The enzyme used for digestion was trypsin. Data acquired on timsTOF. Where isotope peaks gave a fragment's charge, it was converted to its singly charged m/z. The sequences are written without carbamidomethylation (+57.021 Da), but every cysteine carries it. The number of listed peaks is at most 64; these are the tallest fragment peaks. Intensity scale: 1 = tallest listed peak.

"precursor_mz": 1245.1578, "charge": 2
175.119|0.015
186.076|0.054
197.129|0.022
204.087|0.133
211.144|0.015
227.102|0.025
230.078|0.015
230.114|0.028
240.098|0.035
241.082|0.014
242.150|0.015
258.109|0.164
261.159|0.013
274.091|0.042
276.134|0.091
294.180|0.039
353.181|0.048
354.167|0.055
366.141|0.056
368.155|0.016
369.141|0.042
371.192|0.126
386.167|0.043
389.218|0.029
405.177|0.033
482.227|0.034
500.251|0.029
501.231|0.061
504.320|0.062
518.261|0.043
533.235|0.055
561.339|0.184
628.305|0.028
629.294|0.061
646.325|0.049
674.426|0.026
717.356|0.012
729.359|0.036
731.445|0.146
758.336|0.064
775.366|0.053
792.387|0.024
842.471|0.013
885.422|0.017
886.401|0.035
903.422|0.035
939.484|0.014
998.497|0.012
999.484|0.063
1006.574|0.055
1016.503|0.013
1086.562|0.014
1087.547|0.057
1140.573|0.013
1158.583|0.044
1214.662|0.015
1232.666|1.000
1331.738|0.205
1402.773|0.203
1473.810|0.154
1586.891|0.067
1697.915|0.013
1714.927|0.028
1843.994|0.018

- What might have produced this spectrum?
  QEIFQEQLAAVPEFQGLGPLFK
Match probability: 0.99

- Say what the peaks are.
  {"197.129": "int. VP", "211.144": "int. PL", "227.102": "int. PE", "230.114": "a2+", "240.098": "b2-H2O+", "241.082": "b2-NH3+", "242.150": "int. QL", "258.109": "b2+", "261.159": "int. IF", "276.134": "int. FQ", "294.180": "y2+", "353.181": "b3-H2O+", "354.167": "b3-NH3+", "368.155": "int. QEQ-H2O", "371.192": "b3+", "386.167": "int. QEQ", "389.218": "int. IFQ", "405.177": "int. FQE", "500.251": "b4-H2O+", "501.231": "b4-NH3+", "504.320": "y4+", "518.261": "b4+", "533.235": "int. FQEQ", "561.339": "y5+", "628.305": "b5-H2O+", "629.294": "b5-NH3+", "646.325": "b5+", "674.426": "y6+", "731.445": "y7+", "758.336": "b6-NH3+", "775.366": "b6+", "842.471": "y8-NH3+", "886.401": "b7-NH3+", "903.422": "b7+", "998.497": "b8-H2O+", "999.484": "b8-NH3+", "1006.574": "y9+", "1016.503": "b8+", "1087.547": "b9+", "1140.573": "b10-H2O+", "1158.583": "b10+", "1214.662": "y11-H2O+", "1232.666": "y11+", "1331.738": "y12+", "1402.773": "y13+", "1473.810": "y14+", "1586.891": "y15+", "1697.915": "y16-NH3+", "1843.994": "y17+"}

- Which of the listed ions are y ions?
  y2, y4, y5, y6, y7, y9, y11, y12, y13, y14, y15 and y17.

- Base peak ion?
  The peak at m/z 1232.666 is assigned to y11+, which represents the last 11 residues (PEFQGLGPLFK), charge 1+.